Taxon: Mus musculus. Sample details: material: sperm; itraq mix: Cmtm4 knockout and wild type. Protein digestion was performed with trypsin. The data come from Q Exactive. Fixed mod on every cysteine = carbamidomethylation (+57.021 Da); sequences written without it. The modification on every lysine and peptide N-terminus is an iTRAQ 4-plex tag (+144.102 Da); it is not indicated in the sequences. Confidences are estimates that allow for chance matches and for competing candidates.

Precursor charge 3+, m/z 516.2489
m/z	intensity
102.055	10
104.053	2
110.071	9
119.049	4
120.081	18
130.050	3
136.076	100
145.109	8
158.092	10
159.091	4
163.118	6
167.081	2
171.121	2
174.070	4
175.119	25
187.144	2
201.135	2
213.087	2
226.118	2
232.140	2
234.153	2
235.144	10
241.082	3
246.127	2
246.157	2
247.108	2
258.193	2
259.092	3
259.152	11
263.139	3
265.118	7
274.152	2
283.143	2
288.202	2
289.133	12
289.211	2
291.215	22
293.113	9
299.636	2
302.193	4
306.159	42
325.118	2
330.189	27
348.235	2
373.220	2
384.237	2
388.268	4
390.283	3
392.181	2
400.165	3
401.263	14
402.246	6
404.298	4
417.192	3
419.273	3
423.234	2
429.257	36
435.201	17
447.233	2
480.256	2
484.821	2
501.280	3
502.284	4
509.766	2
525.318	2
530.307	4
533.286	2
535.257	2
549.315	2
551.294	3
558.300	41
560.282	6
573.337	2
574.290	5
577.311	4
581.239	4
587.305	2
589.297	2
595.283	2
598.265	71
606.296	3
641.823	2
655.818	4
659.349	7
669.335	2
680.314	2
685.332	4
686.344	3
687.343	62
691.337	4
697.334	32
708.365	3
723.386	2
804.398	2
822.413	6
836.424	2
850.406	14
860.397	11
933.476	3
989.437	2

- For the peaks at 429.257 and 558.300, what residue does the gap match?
  Taking the difference yields 129.043, in agreement with glutamate (E), residue mass 129.043.

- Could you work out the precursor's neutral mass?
  With 1.00728 as the proton mass, (m/z − 1.00728) × 3 = 1545.725 Da.

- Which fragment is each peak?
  {"immonium E": 102.055, "immonium M": 104.053, "immonium Y": 136.076, "whole tag": 145.109, "y1-NH3+": 158.092, "y1+": 175.119, "internal YV-CO": 235.144, "internal EE-H2O": 241.082, "internal EE": 259.092, "b1+": 259.152, "internal YV": 263.139, "internal EY-CO": 265.118, "y2-NH3+": 289.133, "internal EY": 293.113, "y4++": 299.636, "a2+": 302.193, "y2+": 306.159, "b2+": 330.189, "internal EYV": 392.181, "a3+": 401.263, "y3-H2O+": 417.192, "b3+": 429.257, "y3+": 435.201, "a4+": 530.307, "b4+": 558.300, "y4-NH3+": 581.239, "y4+": 598.265, "a5+": 659.349, "b5-H2O+": 669.335, "b5+": 687.343, "y5+": 697.334, "a6+": 822.413, "b6+": 850.406, "y6+": 860.397, "y7+": 989.437}

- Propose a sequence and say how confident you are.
  NAVEEYVYEMR
Est. probability: 99%

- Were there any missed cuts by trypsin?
  No, none.